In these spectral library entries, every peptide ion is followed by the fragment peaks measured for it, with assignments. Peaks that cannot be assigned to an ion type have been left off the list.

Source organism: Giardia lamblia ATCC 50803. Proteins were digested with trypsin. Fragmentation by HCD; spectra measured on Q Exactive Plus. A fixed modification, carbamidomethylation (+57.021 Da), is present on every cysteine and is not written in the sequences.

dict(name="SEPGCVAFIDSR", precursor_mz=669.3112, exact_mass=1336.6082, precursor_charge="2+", peakList={102.0554: (273, "imm(E)"), 120.0809: (1000, "imm(F)"), 133.0432: (304, "imm(C(cam))"), 175.1193: (336, "y(1)"), 189.0868: (272, "a(2)"), 199.0714: (259, "b(2)-H2O"), 217.0815: (266, "b(2)"), 262.1508: (455, "y(2)"), 315.1109: (258, "int(PGC)"), 561.2751: (486, "y(10)^2+"), 637.3312: (197, "y(5)"), 708.3690: (402, "y(6)"), 807.4393: (159, "y(7)"), 1024.4980: (190, "y(9)"), 1121.5355: (175, "y(10)")})
Estimated probability: 99%